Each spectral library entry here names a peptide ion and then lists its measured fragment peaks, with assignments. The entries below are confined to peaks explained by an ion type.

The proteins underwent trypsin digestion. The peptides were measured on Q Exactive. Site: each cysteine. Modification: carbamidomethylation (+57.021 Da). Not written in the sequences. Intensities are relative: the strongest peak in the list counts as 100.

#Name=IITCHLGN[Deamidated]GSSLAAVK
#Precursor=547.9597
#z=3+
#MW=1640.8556
- 129.102(11) <y1-H2O>
- 130.086(11) <y1-NH3>
- 147.113(16) <y1>
- 199.181(64) <a2>
- 215.139(2) <int. IT>
- 223.156(8) <int. HL-CO>
- 227.175(10) <b2>
- 246.182(11) <y2>
- 251.151(15) <int. HL>
- 270.103(3) <int. CH-CO>
- 298.097(9) <int. CH>
- 317.218(13) <y3>
- 381.135(2) <int. TCH-H2O>
- 388.255(12) <y4>
- 399.145(52) <int. TCH>
- 411.183(3) <int. CHL>
- 423.200(2) <int. HLGN[Deamidated]>
- 484.233(10) <b9 2+>
- 501.339(2) <y5>
- 512.229(20) <int. ITCH>
- 588.371(4) <y6>
- 597.320(3) <a5>
- 625.316(4) <b5>
- 675.405(2) <y7>
- 732.425(30) <y8>
- 755.891(2) <y15-H2O 2+>
- 847.453(22) <y9>
- 904.474(100) <y10>
- 1017.557(53) <y11>
- 1154.614(53) <y12>
- 1314.652(5) <y13>
- 1415.696(32) <y14>
- 1528.775(6) <y15>
Probability: 99%

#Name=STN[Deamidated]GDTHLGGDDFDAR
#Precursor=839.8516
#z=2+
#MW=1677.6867
- 161.092(3) <a2>
- 175.119(7) <y1>
- 223.155(3) <int. HL-CO>
- 239.114(6) <int. TH>
- 246.156(64) <y2>
- 251.150(4) <int. HL>
- 288.083(2) <int. N[Deamidated]GD>
- 352.199(3) <int. THL>
- 389.131(3) <int. TN[Deamidated]GD>
- 411.162(3) <int. GDTH>
- 508.252(16) <y4>
- 623.278(16) <y5>
- 686.273(8) <a7>
- 696.253(6) <b7-H2O>
- 714.269(11) <b7>
- 795.328(16) <y7>
- 799.359(8) <a8>
- 809.341(3) <b8-H2O>
- 827.353(8) <b8>
- 835.328(2) <y8-NH3>
- 852.349(100) <y8>
- 965.433(60) <y9>
- 1056.418(2) <b11>
- 1102.492(30) <y10>
- 1171.448(2) <b12>
- 1203.537(11) <y11>
- 1375.590(14) <y13>
- 1415.541(3) <b14-H2O>
- 1433.541(7) <b14>
- 1490.614(22) <y14>
- 1591.651(3) <y15>
- 1678.694(23) <parent>
Probability: 99%